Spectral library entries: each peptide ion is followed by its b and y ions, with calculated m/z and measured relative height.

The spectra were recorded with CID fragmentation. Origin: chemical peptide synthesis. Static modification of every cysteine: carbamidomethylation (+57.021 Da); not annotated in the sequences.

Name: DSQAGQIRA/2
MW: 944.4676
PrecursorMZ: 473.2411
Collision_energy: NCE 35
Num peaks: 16
203.066 4 b2
244.153 3 y4^2
246.156 42 y2
331.125 9 b3
359.240 31 y3
372.212 58 y7^2
402.162 65 b4
415.728 14 y8^2
428.717 82 b8^2
459.183 10 b5
487.299 13 y4
544.320 100 y5
587.242 15 b6
615.357 85 y6
700.326 27 b7
743.416 11 y7

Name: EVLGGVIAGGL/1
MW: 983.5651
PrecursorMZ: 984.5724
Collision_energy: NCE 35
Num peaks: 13
342.202 2 b3
430.266 13 y5
456.245 5 b5
529.334 3 y6
555.314 40 b6
586.356 5 y7
643.377 23 y8
668.398 67 b7
739.435 100 b8
756.461 50 y9
796.456 65 b9
853.478 85 b10
855.530 1 y10

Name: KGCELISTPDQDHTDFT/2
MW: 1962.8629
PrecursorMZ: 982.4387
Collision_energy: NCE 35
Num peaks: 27
346.154 2 b3
475.197 3 b4
483.209 1 y4
588.281 10 b5
620.267 11 y5
701.365 38 b6
735.294 6 y6
741.338 13 b13^2
745.344 2 y13^2
788.397 16 b7
791.862 19 b14^2
809.865 10 y14^2
849.375 85 b15^2
863.353 16 y7
889.445 47 b8
918.391 9 y16^2
922.910 100 b16^2
1075.433 62 y9
1101.525 29 b10
1176.480 17 y10
1229.583 7 b11
1263.512 47 y11
1344.610 20 b12
1376.596 13 y12
1481.669 4 b13
1489.681 4 y13
1835.775 2 y16

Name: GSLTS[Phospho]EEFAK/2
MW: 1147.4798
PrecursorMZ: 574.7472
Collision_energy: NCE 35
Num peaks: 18
218.150 9 y2
258.145 9 b3
312.155 9 y5^2
359.193 19 b4
365.218 36 y3
395.655 7 y6^2
446.178 62 y7^2
494.261 31 y4
502.720 63 y8^2
526.191 100 b5
623.304 13 y5
655.233 7 b6
784.276 10 b7
790.302 40 y6
891.350 48 y7
931.344 8 b8
1002.382 15 b9
1004.434 6 y8

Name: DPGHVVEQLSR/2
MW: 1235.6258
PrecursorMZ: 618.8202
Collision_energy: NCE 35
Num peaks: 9
407.167 1 b4
484.270 5 y8^2
503.294 2 y4
506.236 2 b5
512.780 5 y9^2
561.307 100 y10^2
632.336 3 y5
731.405 8 y6
830.473 6 y7

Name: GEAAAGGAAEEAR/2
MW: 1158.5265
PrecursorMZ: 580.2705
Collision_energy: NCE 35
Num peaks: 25
175.119 5 y1
187.071 4 b2
246.156 8 y2
258.108 15 b3
323.661 1 y6^2
329.146 16 b4
375.199 9 y3
400.183 27 b5
416.201 6 y9^2
451.720 8 y10^2
457.204 22 b6
487.239 33 y11^2
504.241 22 y4
514.226 14 b7
575.278 13 y5
646.315 28 y6
656.300 11 b9
703.337 31 y7
760.358 100 y8
785.342 5 b10
831.396 45 y9
902.433 13 y10
914.385 9 b11
973.470 5 y11
985.422 10 b12

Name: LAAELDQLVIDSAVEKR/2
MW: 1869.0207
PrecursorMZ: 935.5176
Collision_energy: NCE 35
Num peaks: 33
303.214 11 y2
385.208 7 b4
432.257 10 y3
498.292 4 b5
508.790 2 y9^2
531.325 5 y4
602.362 8 y5
613.319 11 b6
629.362 3 y11^2
686.875 2 y12^2
689.394 100 y6
741.378 15 b7
743.417 7 y13^2
804.421 57 y7
807.938 8 y14^2
843.457 24 y15^2
848.462 2 b16^2
854.462 23 b8
878.976 6 y16^2
917.505 99 y8
953.530 21 b9
1016.573 72 y9
1066.614 11 b10
1129.658 36 y10
1181.641 18 b11
1257.716 38 y11
1268.673 1 b12
1339.710 3 b13
1372.743 29 y12
1438.779 3 b14
1485.827 8 y13
1567.821 3 b15
1695.916 2 b16

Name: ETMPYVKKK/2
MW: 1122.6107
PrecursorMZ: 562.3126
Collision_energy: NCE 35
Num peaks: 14
231.098 7 b2
275.208 9 y2
381.747 32 y6^2
403.303 14 y3
447.267 30 y7^2
489.260 18 b8^2
497.791 41 y8^2
502.371 9 y4
665.434 7 y5
721.323 5 b6
762.487 100 y6
849.417 2 b7
893.528 16 y7
977.512 36 b8

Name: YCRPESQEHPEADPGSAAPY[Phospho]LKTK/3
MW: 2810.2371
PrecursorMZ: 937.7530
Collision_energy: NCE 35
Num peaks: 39
397.169 1 b6^2
480.202 4 b3
489.340 2 y4
594.249 14 b9^2
606.805 9 y11^2
642.775 2 b10^2
706.298 5 b5
707.296 14 b11^2
732.369 1 y5
742.815 11 b12^2
764.358 4 y14^2
793.330 1 b6
800.328 100 b13^2
812.885 12 y15^2
829.422 21 y6
848.855 3 b14^2
877.365 5 b15^2
881.414 2 y16^2
900.459 9 y7
920.881 8 b16^2
921.388 5 b7
956.400 8 b17^2
971.496 4 y8
991.919 28 b18^2
1040.445 1 b19^2
1050.431 10 b8
1053.481 2 y19^2
1058.528 3 y9
1115.550 6 y10
1118.002 1 y20^2
1161.960 1 b20^2
1187.490 33 b9
1212.602 55 y11
1218.502 4 b21^2
1282.549 5 b22^2
1327.629 2 y12
1398.667 1 y13
1599.649 9 b13
1624.762 2 y15